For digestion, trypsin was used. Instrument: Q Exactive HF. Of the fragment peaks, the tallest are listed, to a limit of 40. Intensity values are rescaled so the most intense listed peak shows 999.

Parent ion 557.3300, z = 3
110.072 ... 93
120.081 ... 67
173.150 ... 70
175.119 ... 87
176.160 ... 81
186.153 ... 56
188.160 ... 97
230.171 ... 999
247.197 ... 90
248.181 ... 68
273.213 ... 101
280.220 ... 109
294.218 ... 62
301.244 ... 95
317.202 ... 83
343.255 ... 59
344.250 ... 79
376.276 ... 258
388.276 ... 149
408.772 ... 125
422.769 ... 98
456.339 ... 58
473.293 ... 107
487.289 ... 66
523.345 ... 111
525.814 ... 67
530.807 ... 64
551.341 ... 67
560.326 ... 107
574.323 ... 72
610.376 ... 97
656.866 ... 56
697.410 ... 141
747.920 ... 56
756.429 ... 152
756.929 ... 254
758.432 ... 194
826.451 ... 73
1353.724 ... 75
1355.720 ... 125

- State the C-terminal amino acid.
  Lysine, i.e. K.

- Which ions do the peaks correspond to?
  * 376.276 = y1
* 523.345 = y2
* 610.376 = y3
* 697.410 = y4
* 826.451 = y5
* 294.218 = b1++
* 422.769 = b3++
* 487.289 = b4++
* 530.807 = b5++
* 574.323 = b6++
* 120.081 = F immonium
* 230.171 = whole tag

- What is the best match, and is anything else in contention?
  (tmt)-K(tmt)QEESSFK(tmt)
Confidence: very strong
Lower-ranked matches: none in contention

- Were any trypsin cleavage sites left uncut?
  Missed cleavages: 1; C-terminal to K1.